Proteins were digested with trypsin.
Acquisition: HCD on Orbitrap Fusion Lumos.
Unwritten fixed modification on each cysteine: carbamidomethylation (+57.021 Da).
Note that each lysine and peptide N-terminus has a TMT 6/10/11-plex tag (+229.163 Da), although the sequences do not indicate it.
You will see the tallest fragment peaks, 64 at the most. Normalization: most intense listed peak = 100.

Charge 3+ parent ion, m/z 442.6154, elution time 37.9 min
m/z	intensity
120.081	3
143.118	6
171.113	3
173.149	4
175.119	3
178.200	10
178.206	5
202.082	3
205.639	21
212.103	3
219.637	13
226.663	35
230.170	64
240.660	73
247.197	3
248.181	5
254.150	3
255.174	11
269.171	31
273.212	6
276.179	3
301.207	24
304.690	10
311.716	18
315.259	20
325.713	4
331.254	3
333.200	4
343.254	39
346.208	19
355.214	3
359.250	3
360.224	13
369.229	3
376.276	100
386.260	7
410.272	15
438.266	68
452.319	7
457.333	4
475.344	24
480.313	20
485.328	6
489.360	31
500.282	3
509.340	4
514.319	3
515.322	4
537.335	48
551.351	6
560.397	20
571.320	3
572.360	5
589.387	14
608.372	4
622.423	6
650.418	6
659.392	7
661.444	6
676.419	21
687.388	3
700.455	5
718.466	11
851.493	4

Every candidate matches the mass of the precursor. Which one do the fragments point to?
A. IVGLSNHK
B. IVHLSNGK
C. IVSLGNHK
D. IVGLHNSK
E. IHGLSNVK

E, peptide IHGLSNVK. The b and y ion matches total 2 for A, 2 for B, 2 for C, 2 for D and 13 for E.

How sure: high, 99%
Identified fragments: 376.276: y1 | 475.344: y2 | 589.387: y3 | 676.419: y4 | 343.254: b1 | 480.313: b2 | 240.660: b2^2 | 537.335: b3 | 269.171: b3^2 | 650.418: b4 | 325.713: b4^2 | 369.229: b5^2 | 851.493: b6 | 359.250: y1-17 | 457.333: y2-18 | 572.360: y3-17 | 659.392: y4-17 | 360.224: b5-18^2 | 315.259: a1 | 452.319: a2 | 509.340: a3 | 622.423: a4 | 143.118: internal GL-28 | 171.113: internal GL | 202.082: internal SN | 230.170: cleaved tag